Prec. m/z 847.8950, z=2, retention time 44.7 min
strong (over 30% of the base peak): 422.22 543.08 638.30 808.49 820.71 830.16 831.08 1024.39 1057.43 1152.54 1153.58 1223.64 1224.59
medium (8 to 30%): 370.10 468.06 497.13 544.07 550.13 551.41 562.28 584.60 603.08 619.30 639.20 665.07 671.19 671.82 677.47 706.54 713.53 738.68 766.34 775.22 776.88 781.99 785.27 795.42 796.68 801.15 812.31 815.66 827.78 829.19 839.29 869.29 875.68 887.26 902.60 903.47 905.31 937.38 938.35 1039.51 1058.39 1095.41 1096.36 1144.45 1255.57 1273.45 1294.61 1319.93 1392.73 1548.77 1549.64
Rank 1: AEEAAAGASEGLSEFQK [confident]
Mods: none
Molecular formula: C71H111N19O29
Mass error: -2.4 ppm
Explained intensity: 61%
Bonds covered: 12 of 16
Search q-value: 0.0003
Observed mass: 1693.775 Da
Order taken from the database: E2-A4, G11-L12, F15-Q16
Annotation: y3 = 422.22; y5 = 638.30; y7 = 808.49; y8 = 937.38; y9 = 1024.39; y10 = 1095.41; y11 = 1152.54; y12 = 1223.64; y13 = 1294.61; y16^2+ = 812.31; b6 = 543.08; b8 = 671.19; b10 = 887.26; b12 = 1057.43; b13 = 1144.45; b14 = 1273.45; b16 = 1548.77; b10-18 = 869.29; b12-18 = 1039.51; b14-18 = 1255.57; b6 iso1 = 544.07; y5 iso1 = 639.20; y8 iso1 = 938.35; b12 iso1 = 1058.39; y11 iso1 = 1153.58; y12 iso1 = 1224.59; b16 iso1 = 1549.64

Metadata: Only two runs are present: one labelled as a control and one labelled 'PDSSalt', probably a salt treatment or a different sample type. For digestion, trypsin was used. Spectra were acquired by CID fragmentation. Expect fragment mass errors of up to 0.5 m/z.